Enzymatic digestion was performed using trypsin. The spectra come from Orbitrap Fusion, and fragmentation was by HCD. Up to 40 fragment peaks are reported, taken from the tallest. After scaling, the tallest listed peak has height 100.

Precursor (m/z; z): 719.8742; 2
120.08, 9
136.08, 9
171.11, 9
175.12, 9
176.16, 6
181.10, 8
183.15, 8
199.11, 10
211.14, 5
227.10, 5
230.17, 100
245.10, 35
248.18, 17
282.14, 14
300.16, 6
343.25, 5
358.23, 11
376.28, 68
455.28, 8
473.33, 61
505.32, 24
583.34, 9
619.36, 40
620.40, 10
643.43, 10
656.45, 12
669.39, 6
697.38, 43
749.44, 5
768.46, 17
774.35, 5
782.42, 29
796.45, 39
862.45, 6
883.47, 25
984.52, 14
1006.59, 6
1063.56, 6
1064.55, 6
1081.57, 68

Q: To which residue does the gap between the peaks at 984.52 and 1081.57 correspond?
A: The residue matching the gap of 97.05 is proline (P), residue mass 97.05.

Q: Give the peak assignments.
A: y1 +K[TMT6plex] = 376.28; y2 +E = 505.32; y3 +N = 619.36; y4 +Y = 782.42; y5 +T = 883.47; y6 +T = 984.52; y7 +P = 1081.57; b2 +[Acetyl]-AM = 245.10; y7-H2O = 1063.56; y7-NH3 = 1064.55; internal-PT-CO = 171.11; internal-PT-H2O = 181.10; internal-IP-CO = 183.15; internal-PT = 199.11; internal-IP = 211.14; internal-PTT-H2O = 282.14; internal-PTT = 300.16; imm Y = 136.08; whole tag = 230.17

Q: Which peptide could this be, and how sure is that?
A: [Acetyl]-AMIPTTYNEK[TMT6plex], very strong, 99%

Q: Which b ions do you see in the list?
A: b2.

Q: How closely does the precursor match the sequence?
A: The m/z should be 719.8761 in theory, so the error is -2.6 ppm.

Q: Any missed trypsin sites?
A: No.